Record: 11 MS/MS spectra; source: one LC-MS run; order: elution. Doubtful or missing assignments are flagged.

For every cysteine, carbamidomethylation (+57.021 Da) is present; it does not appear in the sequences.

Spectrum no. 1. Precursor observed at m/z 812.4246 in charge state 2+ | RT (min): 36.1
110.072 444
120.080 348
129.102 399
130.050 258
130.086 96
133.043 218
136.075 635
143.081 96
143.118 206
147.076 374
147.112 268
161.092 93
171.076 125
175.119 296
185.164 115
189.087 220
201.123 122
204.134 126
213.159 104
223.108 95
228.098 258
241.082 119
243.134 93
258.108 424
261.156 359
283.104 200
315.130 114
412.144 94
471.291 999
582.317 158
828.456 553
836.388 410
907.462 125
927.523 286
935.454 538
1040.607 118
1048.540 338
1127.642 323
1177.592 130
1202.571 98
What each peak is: -
Possible sequences: no reliable match

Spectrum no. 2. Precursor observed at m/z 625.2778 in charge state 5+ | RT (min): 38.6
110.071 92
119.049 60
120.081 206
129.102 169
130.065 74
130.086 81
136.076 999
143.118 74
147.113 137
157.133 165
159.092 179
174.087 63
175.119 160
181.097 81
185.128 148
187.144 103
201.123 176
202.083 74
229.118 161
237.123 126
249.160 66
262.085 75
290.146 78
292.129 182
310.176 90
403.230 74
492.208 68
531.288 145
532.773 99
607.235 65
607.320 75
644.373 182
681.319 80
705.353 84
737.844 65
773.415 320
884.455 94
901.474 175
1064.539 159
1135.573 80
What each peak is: -
Possible sequences: none found

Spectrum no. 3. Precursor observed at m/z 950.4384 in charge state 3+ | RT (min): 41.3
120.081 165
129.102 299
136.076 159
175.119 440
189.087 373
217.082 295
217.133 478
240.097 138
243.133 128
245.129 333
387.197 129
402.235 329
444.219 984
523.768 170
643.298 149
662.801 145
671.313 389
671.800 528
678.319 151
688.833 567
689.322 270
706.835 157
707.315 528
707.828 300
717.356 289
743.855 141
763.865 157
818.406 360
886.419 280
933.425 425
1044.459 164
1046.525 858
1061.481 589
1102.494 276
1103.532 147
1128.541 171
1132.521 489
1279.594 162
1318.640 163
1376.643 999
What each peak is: -
Possible sequences: none found

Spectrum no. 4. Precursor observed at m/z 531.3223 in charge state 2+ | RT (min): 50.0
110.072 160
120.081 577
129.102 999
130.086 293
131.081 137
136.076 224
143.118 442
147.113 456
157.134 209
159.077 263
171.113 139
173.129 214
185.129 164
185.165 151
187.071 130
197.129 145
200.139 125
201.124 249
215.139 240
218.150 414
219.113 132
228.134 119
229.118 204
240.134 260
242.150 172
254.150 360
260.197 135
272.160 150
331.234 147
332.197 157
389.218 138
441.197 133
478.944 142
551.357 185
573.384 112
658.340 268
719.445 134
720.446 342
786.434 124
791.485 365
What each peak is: -
Possible sequences: unassigned

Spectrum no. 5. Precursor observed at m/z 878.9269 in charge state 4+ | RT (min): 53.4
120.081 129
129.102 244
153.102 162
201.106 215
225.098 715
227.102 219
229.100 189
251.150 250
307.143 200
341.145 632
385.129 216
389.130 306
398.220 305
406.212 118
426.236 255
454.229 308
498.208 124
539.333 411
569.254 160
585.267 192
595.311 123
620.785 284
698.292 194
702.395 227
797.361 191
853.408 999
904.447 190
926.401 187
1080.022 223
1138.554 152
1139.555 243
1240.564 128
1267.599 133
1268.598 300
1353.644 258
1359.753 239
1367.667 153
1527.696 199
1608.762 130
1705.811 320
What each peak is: -
Possible sequences: unidentified

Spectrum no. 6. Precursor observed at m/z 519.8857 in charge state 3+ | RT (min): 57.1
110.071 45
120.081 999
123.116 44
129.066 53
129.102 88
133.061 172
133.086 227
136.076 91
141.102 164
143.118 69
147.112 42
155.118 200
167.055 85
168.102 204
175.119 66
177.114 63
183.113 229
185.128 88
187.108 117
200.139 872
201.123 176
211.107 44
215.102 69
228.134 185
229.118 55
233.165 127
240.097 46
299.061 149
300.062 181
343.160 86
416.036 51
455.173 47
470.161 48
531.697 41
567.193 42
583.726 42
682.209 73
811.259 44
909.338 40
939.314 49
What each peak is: -
Possible sequences: unassigned

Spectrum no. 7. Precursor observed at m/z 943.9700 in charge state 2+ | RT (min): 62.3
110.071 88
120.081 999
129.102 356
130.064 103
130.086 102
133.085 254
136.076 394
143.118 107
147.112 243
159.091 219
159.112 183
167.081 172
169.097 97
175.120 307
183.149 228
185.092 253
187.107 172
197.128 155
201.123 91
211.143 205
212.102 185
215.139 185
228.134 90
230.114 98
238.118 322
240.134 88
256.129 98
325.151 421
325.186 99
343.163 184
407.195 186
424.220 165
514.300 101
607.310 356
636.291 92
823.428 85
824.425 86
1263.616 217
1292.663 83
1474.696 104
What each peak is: -
Possible sequences: unidentified

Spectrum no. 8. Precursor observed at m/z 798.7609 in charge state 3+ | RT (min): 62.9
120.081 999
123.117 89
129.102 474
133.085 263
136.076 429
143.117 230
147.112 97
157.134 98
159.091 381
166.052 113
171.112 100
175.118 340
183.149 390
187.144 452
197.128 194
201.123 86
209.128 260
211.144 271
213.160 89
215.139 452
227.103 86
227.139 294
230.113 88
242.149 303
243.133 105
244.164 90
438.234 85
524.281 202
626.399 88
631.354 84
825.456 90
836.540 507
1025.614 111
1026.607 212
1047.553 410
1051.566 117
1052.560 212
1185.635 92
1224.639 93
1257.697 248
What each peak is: -
Possible sequences: unassigned

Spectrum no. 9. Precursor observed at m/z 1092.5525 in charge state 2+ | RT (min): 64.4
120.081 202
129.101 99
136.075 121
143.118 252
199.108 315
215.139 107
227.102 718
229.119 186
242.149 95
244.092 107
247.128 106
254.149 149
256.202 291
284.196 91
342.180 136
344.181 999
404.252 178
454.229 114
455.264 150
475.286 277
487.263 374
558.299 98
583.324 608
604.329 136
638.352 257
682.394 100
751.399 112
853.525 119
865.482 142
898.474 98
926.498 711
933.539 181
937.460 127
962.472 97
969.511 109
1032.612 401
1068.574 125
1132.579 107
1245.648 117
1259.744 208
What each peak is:
m/z 120.08: immonium F
m/z 136.08: immonium Y
m/z 487.26: y5
m/z 558.30: y6
m/z 898.47: y10-CH4SO
m/z 962.47: y10
m/z 969.51: y11-CH4SO
m/z 1068.57: y12-CH4SO
m/z 1132.58: y12
Possible sequences: {"YADTLFDILVAGSM(+15.99)LAPGGTR": "75%"}

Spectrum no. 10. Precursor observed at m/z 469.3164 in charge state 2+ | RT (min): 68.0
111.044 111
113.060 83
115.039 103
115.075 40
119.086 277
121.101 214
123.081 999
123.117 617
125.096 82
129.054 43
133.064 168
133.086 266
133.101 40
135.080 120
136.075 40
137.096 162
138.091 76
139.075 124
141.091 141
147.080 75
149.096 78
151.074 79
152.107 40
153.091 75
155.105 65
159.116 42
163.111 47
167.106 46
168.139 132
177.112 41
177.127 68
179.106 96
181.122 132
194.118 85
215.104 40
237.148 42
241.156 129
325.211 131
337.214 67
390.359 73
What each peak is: -
Possible sequences: none found

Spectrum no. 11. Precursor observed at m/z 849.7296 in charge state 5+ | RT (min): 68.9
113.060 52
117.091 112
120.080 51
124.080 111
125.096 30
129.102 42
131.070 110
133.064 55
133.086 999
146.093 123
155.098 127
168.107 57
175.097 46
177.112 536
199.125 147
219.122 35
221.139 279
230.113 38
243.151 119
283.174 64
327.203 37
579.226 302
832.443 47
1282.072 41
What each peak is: -
Possible sequences: not identified

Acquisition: Source organism: Homo sapiens. Proteins were subjected to digestion with trypsin. For these measurements the instrument was Q Exactive and fragmentation was done by HCD.